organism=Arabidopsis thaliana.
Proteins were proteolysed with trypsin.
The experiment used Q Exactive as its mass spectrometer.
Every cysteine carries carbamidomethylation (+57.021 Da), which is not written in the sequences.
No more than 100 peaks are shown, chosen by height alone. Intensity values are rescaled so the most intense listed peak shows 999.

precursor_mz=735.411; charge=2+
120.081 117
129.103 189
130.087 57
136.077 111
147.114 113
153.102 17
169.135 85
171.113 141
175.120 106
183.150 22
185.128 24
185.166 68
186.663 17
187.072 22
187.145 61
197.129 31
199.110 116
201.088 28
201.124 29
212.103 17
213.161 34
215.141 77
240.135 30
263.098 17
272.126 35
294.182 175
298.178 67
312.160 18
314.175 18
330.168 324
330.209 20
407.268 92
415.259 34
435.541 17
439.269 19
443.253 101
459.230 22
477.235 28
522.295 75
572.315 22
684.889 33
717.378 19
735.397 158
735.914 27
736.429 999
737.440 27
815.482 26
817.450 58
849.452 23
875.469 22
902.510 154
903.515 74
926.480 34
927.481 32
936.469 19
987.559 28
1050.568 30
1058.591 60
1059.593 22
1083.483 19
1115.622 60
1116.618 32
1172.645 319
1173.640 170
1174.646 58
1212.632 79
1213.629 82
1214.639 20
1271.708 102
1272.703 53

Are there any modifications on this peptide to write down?
No, none to report.

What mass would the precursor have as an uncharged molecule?
The expression (m/z − 1.00728) × 2 evaluates to 1468.807 Da.

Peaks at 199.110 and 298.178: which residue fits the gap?
The distance between the peaks is 99.068, which fits the residue mass of valine (V), 99.068.

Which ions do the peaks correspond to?
1172.65 [y12], 1173.64 [y12 iso1], 902.51 [y8], 171.11 [a2], 199.11 [b2], 175.12 [y1], 1271.71 [y13], 903.52 [y8 iso1], 298.18 [b3], 1115.62 [y11], 1058.59 [y10], 1174.65 [y12 iso2], 1272.70 [y13 iso1], 684.89 [y14^2+], 1116.62 [y11 iso1], 1050.57 [b12-18], 815.48 [y7], 1059.59 [y10 iso1]

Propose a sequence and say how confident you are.
1. TPVGGGVSSLNVNLR (confidence 99%)

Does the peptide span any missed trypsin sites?
Zero missed sites.